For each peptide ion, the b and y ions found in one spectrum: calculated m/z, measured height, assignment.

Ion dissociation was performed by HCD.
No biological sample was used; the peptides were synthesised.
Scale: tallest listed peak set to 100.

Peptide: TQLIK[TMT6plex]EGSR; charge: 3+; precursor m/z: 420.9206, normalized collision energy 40
175.119[100] "y1"
230.114[81] "b2"
262.151[6] "y2"
319.172[51] "y3"
343.198[7] "b3"
403.240[60] "y5²⁺"
448.215[26] "y4"
459.782[55] "y6²⁺"
516.324[61] "y7²⁺"
580.353[3] "y8²⁺"
805.473[3] "y5"

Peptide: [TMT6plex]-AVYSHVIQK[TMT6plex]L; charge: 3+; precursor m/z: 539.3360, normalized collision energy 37
301.207[5] "b1"
394.219[100] "b5²⁺"
400.276[13] "b2"
443.753[23] "b6²⁺"
483.819[2] "y6²⁺"
489.360[30] "y2"
500.295[4] "b7²⁺"
563.339[24] "b3"
617.418[45] "y3"
650.371[84] "b4"
730.502[53] "y4"
787.430[12] "b5"
829.571[13] "y5"
886.498[2] "b6"

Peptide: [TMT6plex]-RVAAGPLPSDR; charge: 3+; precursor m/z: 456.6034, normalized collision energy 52
175.119[100] "y1"
193.639[40] "b1²⁺"
237.619[2] "y4²⁺"
243.174[6] "b2²⁺"
278.692[11] "b3²⁺"
290.146[8] "y2"
314.211[9] "b4²⁺"
342.721[43] "b5²⁺"
377.178[15] "y3"
386.271[17] "b1"
391.248[19] "b6²⁺"
447.790[1] "b7²⁺"
474.231[41] "y4"
485.340[4] "b2"
556.377[7] "b3"
587.315[6] "y5"
627.414[8] "b4"
684.435[18] "b5"
741.389[2] "y7"
812.426[1] "y8"

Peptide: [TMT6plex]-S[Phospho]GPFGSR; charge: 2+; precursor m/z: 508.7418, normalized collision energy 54
175.119[100] "y1"
262.151[11] "y2"
282.150[4] "y5²⁺"
319.172[19] "y3"
397.169[16] "b1"
454.190[13] "b2"
466.241[17] "y4"
551.243[3] "b3"
563.294[14] "y5"
620.315[13] "y6"

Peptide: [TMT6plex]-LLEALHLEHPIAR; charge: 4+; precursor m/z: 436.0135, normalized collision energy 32
175.119[12] "y1"
228.650[100] "y4²⁺"
246.156[35] "y2"
297.180[9] "y5²⁺"
324.851[17] "y8³⁺"
343.254[18] "b1"
359.240[46] "y3"
361.701[2] "y6²⁺"
362.545[3] "y9³⁺"
386.224[3] "y10³⁺"
418.243[9] "y7²⁺"
429.254[3] "b9³⁺"
453.784[49] "b6²⁺"
456.293[58] "y4"
486.772[35] "y8²⁺"
510.326[16] "b7²⁺"
543.314[5] "y9²⁺"
574.847[42] "b8²⁺"
578.833[4] "y10²⁺"
585.381[46] "b3"
593.352[16] "y5"
643.377[13] "b9²⁺"
656.418[51] "b4"
699.896[2] "y12²⁺"
722.394[20] "y6"
769.502[47] "b5"
835.478[15] "y7"
906.561[7] "b6"
972.537[1] "y8"
1019.645[3] "b7"
1148.688[7] "b8"

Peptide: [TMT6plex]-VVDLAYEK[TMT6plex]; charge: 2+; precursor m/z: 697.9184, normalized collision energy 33
329.239[61] "b1"
376.276[67] "y1"
428.307[22] "b2"
505.318[22] "y2"
543.334[100] "b3"
656.418[24] "b4"
668.382[38] "y3"
727.455[39] "b5"
739.419[39] "y4"
852.503[66] "y5"
890.518[17] "b6"
967.530[33] "y6"
1019.561[24] "b7"
1066.598[63] "y7"

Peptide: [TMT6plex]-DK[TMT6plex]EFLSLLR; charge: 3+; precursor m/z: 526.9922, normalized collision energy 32
175.119[60] "y1"
416.252[20] "b3²⁺"
546.329[20] "b5²⁺"
589.845[80] "b6²⁺"
617.890[40] "y8²⁺"
646.387[100] "b7²⁺"
702.929[60] "b8²⁺"

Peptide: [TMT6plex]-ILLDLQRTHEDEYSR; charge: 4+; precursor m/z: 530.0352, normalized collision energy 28
456.338[50] "b2"
478.564[100] "y11³⁺"
483.619[25] "b10³⁺"
521.961[50] "b11³⁺"
554.257[25] "y4"
660.404[50] "b9²⁺"
669.284[50] "y5"
684.449[50] "b4"

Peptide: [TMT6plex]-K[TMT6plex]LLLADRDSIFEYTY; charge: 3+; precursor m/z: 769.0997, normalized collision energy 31
182.081[32] "y1"
283.129[53] "y2"
294.218[4] "b1²⁺"
350.760[8] "b2²⁺"
407.302[15] "b3²⁺"
446.192[5] "y3"
463.844[5] "b4²⁺"
499.362[3] "b5²⁺"
556.876[11] "b6²⁺"
587.428[2] "b1"
634.926[3] "b7²⁺"
692.440[11] "b8²⁺"
735.956[5] "b9²⁺"
792.498[16] "b10²⁺"
866.032[21] "b11²⁺"
930.553[100] "b12²⁺"
1012.085[39] "b13²⁺"
1062.609[7] "b14²⁺"
1112.744[2] "b6"
1193.547[2] "y9"

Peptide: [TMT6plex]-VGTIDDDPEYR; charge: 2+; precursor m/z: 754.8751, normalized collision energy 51
175.119[96] "y1"
329.239[26] "b1"
338.182[100] "y2"
386.260[26] "b2"
467.225[3] "y3"
487.308[31] "b3"
564.278[60] "y4"
600.392[4] "b4"
715.419[8] "b5"
830.446[6] "b6"
945.473[4] "b7"

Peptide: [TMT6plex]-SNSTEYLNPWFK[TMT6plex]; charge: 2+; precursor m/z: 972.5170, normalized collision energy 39
317.202[26] "b1"
376.276[85] "y1"
431.245[22] "b2"
518.277[21] "b3"
523.344[69] "y2"
619.325[20] "b4"
709.423[13] "y3"
748.367[76] "b5"
806.476[100] "y4"
911.431[58] "b6"
920.519[20] "y5"
1024.515[31] "b7"
1033.603[8] "y6"
1138.558[45] "b8"
1196.667[5] "y7"
1235.611[2] "b9"
1325.709[2] "y8"
1421.690[2] "b10"

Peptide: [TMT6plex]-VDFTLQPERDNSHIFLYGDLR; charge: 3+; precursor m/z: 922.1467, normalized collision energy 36
175.119[26] "y1"
288.203[100] "y2"
329.239[9] "b1"
444.266[24] "b2"
460.251[2] "y4"
567.309[2] "y9²⁺"
591.334[5] "b3"
623.315[5] "y5"
692.382[11] "b4"
715.878[5] "b10²⁺"
736.399[3] "y6"
772.899[3] "b11²⁺"
803.410[3] "y13²⁺"
805.466[10] "b5"
816.415[7] "b12²⁺"
883.467[9] "y7"
884.944[11] "b13²⁺"
933.524[13] "b6"
941.486[10] "b14²⁺"
996.551[4] "y8"
1015.021[6] "b15²⁺"
1037.029[3] "y17²⁺"
1071.563[5] "b16²⁺"
1087.553[3] "y18²⁺"
1133.610[3] "y9"
1153.094[5] "b17²⁺"
1159.620[4] "b8"
1161.087[7] "y19²⁺"
1218.601[7] "y20²⁺"
1220.642[4] "y10"
1239.119[13] "b19²⁺"
1334.685[6] "y11"

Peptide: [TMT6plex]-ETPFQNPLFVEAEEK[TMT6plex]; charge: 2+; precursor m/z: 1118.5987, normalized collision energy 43
359.213[100] "b1"
376.276[43] "y1"
460.260[66] "b2"
505.318[26] "y2"
557.313[3] "b3"
634.361[11] "y3"
704.382[18] "b4"
705.398[22] "y4"
832.440[16] "b5"
834.441[12] "y5"
933.509[10] "y6"
946.483[20] "b6"
1043.536[3] "b7"
1080.578[7] "y7"
1156.620[3] "b8"
1193.661[1] "y8"
1290.714[8] "y9"
1303.688[1] "b9"
1404.757[1] "y10"

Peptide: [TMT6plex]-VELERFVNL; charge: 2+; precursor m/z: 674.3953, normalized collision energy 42
132.102[7] "y1"
246.145[28] "y2"
329.239[68] "b1"
345.213[2] "y3"
428.758[71] "b5²⁺"
458.281[100] "b2"
502.292[15] "b6²⁺"
551.827[13] "b7²⁺"
571.365[68] "b3"
608.848[6] "b8²⁺"
648.383[20] "y5"
700.408[42] "b4"
777.425[11] "y6"
890.509[17] "y7"
1003.577[1] "b6"
1019.552[16] "y8"